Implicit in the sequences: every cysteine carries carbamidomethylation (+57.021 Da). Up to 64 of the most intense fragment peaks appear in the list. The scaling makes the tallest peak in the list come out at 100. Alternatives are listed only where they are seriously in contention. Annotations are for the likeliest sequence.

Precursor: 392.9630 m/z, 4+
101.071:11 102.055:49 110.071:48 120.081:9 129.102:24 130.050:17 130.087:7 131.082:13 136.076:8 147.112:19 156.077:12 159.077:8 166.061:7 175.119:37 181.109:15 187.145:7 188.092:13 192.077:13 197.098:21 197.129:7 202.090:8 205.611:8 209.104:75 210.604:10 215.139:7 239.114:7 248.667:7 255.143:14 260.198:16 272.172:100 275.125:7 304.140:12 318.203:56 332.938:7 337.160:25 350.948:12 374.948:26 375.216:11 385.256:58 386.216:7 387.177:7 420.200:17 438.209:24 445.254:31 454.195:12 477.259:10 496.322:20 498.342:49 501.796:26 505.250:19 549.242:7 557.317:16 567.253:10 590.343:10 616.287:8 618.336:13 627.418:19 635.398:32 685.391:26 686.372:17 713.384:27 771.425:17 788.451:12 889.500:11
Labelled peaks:
y1 +R: 175.119
y2 +P: 272.172
y3 +L: 385.256
y4 +L: 498.342
y5 +H: 635.398
y5^2: 318.203
y6 +H(ox): 788.451
y7 +T: 889.500
y7^2: 445.254
y8^2 +L: 501.796
b2 +AH: 209.104
b3 +Q: 337.160
b4 +T: 438.209
b5 +E: 567.253
y2-17: 255.143
y6-17: 771.425
y6-17^2: 386.216
y9-18^2: 557.317
b4-18: 420.200
b4-18^2: 210.604
b5-18: 549.242
b5-18^2: 275.125
a2: 181.109
internal LT-28: 187.145
internal LT-18: 197.129
internal LT: 215.139
internal LTH(ox)H: 505.250
immonium Q: 101.071
immonium E: 102.055
immonium H: 110.071
Ranked matches:
- AHQTELTH(ox)HLLPR, probability 0.90
Elemental formula: C68H109N23O20
Bond coverage: 11 of 12
Organism: Saccharomyces cerevisiae

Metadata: Sample origin: Saccharomyces cerevisiae. Digested with trypsin. The measurements were made on Orbitrap Exploris 480.